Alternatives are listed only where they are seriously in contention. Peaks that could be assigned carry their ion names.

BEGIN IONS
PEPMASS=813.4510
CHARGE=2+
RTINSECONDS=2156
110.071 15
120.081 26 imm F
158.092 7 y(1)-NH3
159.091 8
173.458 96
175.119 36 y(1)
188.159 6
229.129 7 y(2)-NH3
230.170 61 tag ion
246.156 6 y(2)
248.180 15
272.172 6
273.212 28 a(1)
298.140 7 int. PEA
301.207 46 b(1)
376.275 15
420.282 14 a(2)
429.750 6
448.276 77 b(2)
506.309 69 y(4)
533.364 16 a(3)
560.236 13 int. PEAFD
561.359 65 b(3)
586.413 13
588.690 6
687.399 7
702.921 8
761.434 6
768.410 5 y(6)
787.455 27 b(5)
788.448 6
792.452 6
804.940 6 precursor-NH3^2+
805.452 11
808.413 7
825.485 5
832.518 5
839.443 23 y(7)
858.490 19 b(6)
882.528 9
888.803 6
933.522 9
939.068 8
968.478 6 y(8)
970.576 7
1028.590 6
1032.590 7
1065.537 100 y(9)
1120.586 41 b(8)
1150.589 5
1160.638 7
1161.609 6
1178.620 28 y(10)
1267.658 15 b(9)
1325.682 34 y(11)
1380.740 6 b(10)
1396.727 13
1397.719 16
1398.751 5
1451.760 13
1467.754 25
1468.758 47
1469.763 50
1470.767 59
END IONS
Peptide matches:
1) (tmt)-AFLPEAFDFIAR (confidence 99%)
Modifications: a TMT 6/10/11-plex tag on the N-terminus; Molecular formula: C76[13C]4H117N16[15N]O19; Calculated mass: 1624.8816 Da; Mass error: +3.6 ppm; Cleavages seen: 10 of 11; Protein: Deaminated glutathione amidase (NIT1, Q86X76); Neutral mass: 1624.887 Da; Termini: one end was not made by the enzyme; Stretches of unproven order: F7-D8

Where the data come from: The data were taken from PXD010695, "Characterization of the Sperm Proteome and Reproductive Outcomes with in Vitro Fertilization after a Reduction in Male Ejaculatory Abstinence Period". The origin of the sample is Homo sapiens. Sample details: material: sperm from semen; clinical group: normal. The proteins were cleaved with trypsin. The peptide ions were fragmented by HCD; the mass spectrometer was Orbitrap Fusion.